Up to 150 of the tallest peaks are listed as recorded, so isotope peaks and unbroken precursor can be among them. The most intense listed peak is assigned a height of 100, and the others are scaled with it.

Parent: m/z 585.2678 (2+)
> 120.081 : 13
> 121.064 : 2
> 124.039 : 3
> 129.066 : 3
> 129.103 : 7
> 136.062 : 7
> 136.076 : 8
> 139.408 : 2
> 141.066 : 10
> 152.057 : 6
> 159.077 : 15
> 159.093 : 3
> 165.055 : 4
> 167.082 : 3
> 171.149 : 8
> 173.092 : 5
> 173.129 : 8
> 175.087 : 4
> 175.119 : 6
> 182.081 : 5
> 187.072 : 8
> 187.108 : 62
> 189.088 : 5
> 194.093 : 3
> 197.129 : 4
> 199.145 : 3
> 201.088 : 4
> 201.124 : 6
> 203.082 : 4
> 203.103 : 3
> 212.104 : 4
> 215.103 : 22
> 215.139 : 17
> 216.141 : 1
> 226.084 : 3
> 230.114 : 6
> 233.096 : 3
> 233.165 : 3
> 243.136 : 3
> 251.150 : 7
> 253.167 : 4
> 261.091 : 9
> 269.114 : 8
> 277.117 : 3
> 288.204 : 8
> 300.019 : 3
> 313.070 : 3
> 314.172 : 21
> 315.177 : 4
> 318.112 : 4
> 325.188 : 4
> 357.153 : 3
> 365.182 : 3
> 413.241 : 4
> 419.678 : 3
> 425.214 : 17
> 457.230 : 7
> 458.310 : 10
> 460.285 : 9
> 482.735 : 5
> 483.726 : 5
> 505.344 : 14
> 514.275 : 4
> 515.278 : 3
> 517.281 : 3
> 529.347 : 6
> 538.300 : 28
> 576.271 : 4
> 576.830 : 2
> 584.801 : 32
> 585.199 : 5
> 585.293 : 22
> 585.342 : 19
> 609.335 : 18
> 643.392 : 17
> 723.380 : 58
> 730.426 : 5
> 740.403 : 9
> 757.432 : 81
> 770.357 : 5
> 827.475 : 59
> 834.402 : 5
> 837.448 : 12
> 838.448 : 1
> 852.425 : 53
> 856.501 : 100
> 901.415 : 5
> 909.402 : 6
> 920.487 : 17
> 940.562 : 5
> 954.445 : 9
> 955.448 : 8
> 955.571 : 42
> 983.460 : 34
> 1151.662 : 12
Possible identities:
1. GEMENALRSY (prob. 0.99)
Mods: none
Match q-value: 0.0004
Neutral mass: 1168.521 Da
What each peak is: 136.076 is Imm-Y | 159.077 is a2 | 182.081 is y1 | 187.072 is b2 | 269.114 is y2 | 318.112 is b3 | 425.214 is y3 | 483.726 is y8-NH3++ | 538.300 is y4 | 609.335 is y5 | 723.380 is y6 | 852.425 is y7 | 901.415 is b8 | 983.460 is y8

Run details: Organism(s): Homo sapiens. Sample conditions: material: primary tumor tissue (colon); clinical group: colorectal adenocarcinoma; extract: HLA class I peptides (W6/32 immunoprecipitation). The peptides were analyzed without enzymatic digestion. Acquired on Orbitrap Ascend.